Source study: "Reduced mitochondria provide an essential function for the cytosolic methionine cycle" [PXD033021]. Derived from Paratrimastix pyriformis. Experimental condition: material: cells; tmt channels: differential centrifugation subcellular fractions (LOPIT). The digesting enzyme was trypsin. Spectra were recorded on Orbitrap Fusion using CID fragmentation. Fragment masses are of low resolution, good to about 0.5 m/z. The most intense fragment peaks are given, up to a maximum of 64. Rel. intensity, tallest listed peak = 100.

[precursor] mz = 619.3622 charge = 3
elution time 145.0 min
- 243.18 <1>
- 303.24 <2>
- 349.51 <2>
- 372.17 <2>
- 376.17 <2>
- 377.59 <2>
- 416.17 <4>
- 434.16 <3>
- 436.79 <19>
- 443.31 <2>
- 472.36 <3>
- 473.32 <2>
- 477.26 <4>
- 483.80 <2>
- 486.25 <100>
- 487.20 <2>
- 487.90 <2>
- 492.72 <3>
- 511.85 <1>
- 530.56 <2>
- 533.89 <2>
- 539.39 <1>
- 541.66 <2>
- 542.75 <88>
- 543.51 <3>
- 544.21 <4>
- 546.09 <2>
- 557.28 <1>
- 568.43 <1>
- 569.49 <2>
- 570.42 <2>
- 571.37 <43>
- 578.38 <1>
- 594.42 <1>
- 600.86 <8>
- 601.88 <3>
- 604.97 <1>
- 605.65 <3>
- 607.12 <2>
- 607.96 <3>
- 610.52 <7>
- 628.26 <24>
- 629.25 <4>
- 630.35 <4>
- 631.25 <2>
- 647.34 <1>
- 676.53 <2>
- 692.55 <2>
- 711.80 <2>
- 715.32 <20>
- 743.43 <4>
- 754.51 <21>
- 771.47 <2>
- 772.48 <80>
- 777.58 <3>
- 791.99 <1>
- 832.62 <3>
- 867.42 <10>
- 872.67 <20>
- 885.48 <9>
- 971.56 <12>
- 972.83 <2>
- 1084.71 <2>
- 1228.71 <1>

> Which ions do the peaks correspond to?
416.17 y3, 628.26 y5, 715.32 y6, 772.48 y7, 885.48 y8, 492.72 y9++, 743.43 b5, 872.67 b6, 436.79 b6++, 971.56 b7, 486.25 b7++, 1084.71 b8, 542.75 b8++, 571.37 b9++, 1228.71 b10, 777.58 b13++, 867.42 y8-H2O, 434.16 y8-H2O++, 477.26 b7-H2O++, 533.89 b8-H2O++, 832.62 b14-H2O++, 629.25 y5 iso1

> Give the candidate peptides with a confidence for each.
1) [+229.1629]-SSLLLEVLGSPDLQR: near certain, 99%

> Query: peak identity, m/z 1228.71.
Peak m/z 1228.71 -> b10: the first 10 residues (SSLLLEVLGS), charge 1+.

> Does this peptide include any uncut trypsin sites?
No.

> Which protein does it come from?
Ribosome assembly protein Noc2 (PAPYR_4195, A0ABQ8UNC4), residues 470 to 484.